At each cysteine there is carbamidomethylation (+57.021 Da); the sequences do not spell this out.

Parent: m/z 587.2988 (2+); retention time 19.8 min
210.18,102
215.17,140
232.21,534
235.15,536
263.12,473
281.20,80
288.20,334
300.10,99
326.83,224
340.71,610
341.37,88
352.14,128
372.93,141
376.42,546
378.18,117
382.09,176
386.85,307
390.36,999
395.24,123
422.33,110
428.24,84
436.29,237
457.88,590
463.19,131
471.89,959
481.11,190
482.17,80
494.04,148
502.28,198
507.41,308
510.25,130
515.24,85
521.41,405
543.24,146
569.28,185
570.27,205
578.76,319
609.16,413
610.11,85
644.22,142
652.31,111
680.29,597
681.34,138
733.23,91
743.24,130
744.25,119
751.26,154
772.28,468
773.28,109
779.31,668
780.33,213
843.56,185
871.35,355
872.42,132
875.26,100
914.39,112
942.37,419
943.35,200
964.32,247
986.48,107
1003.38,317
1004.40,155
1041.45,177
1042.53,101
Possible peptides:
1. AVKEDHVYVN	0.99
Modifications: none
Theoretical neutral mass: 1172.5826 Da
Precursor mass error: +0.4 ppm
Share of listed intensity explained: 49%
Bond coverage: 8 of 9
Organism: Bacillus subtilis
Matched peaks: {"232.21": "y2", "395.24": "y3", "494.04": "y4", "875.26": "y7", "1003.38": "y8", "502.28": "y8^2", "428.24": "b4", "543.24": "b5", "680.29": "b6", "340.71": "b6^2", "779.31": "b7", "390.36": "b7^2", "942.37": "b8", "471.89": "b8^2", "1041.45": "b9", "521.41": "b9^2", "281.20": "b3-18", "515.24": "a5", "652.31": "a6", "914.39": "a8", "578.76": "prec-18^2", "681.34": "b6+i", "780.33": "b7+i", "943.35": "b8+i", "1004.40": "y8+i", "1042.53": "b9+i"}

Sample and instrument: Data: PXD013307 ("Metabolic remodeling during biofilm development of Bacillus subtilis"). In terms of species, the sample is from Bacillus subtilis subsp. subtilis NCIB 3610 = ATCC 6051 = DSM 10. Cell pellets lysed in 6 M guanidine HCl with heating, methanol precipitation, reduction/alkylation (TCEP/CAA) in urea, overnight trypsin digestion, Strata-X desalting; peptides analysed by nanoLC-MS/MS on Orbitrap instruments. Digestion of the proteins employed trypsin. Frag. method: HCD. Fragment tolerance: 0.5 m/z.